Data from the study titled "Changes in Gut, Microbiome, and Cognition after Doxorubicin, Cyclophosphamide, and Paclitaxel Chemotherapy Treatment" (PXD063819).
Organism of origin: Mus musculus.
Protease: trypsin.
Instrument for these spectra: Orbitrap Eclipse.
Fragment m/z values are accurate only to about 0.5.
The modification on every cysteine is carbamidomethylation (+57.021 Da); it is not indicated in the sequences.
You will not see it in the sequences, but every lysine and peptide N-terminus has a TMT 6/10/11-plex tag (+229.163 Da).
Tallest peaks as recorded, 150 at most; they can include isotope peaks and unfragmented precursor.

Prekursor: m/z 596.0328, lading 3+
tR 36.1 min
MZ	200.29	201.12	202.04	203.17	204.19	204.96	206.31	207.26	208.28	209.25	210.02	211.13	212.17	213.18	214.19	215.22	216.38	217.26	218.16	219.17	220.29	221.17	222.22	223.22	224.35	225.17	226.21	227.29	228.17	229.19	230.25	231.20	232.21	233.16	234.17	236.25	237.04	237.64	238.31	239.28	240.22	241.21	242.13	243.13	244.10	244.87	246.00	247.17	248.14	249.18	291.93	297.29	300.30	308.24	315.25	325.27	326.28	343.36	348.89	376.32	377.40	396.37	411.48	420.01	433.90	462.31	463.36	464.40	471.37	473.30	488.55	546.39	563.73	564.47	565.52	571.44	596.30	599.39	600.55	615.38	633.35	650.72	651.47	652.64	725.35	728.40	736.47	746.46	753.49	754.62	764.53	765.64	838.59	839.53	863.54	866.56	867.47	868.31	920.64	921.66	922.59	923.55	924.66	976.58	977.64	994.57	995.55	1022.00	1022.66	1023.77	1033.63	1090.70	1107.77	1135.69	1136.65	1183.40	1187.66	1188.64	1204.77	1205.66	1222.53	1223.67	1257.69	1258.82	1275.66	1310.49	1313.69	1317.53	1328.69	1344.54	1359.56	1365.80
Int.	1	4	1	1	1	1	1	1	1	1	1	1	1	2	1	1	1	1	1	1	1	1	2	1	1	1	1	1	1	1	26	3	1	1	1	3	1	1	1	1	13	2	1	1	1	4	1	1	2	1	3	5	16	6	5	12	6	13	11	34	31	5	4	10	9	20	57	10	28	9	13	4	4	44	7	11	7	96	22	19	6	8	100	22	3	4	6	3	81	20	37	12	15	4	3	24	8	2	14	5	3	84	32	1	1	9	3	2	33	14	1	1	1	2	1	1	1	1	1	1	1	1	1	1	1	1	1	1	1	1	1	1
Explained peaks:
mz,ion
376.32,y1 +K
463.36,y2 +S
564.47,y3 +T
651.47,y4 +S
764.53,y5 +I
863.54,y6 +V
920.64,y7 +G
343.36,b1 +I
471.37,b2 +Q
236.25,b2(2+)
599.39,b3 +Q
300.30,b3(2+)
348.89,b4(2+) +P
753.49,b5 +G
866.56,b6 +I
433.90,b6(2+)
923.55,b7 +G
462.31,b7(2+)
1022.66,b8 +V
633.35,y4-H2O
746.46,y5-H2O
736.47,b5-NH3
315.25,a1
571.44,a3
838.59,a6
464.40,y2 iso1
565.52,y3 iso1
600.55,b3 iso1
652.64,y4 iso1
754.62,b5 iso1
765.64,y5 iso1
867.47,b6 iso1
921.66,y7 iso1
924.66,b7 iso1
1023.77,b8 iso1
Candidate: IQQPGIGVISTSK
How sure: 0.99
Also possible: none
Formula: C74[13C]8H142N18[15N]2O23; Calculated mass: 1785.0766 Da; Error: -0.0 ppm; Explained intensity: 77%; Cleavages seen: 12 of 12; Precursor neutral mass: 1785.077 Da; Residues the ladder does not order: none